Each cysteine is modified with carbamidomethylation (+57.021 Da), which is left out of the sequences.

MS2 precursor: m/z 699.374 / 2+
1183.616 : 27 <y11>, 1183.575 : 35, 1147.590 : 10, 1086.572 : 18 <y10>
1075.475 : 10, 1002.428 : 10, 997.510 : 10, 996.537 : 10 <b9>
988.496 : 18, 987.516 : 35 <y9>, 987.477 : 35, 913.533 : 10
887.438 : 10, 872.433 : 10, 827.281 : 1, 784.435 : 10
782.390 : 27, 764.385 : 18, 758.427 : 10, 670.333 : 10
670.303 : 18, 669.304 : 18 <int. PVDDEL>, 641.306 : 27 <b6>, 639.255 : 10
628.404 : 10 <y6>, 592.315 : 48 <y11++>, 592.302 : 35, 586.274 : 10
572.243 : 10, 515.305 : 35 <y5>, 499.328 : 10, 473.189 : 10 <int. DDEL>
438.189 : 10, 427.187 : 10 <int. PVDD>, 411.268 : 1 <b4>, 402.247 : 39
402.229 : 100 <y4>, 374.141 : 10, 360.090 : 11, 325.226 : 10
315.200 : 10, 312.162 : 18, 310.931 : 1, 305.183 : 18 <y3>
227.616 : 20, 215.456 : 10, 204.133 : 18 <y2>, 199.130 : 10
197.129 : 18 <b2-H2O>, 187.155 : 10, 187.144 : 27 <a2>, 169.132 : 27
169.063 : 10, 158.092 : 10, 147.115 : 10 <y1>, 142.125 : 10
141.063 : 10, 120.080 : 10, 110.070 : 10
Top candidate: ITPVDDELIPTGK (90%)
Modified residues: none; Elemental formula: C62H104N14O22; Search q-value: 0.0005; Residues whose order the peaks leave open: I1-T2

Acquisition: Sample organism: Vitis vinifera. Recorded for this sample: material: leaf apoplastic fluid; extract: apoplastic proteins, methanol/ammonium acetate precipitated, in-gel trypsin digest. Protease for the digest: trypsin. MS used: TripleTOF 6600.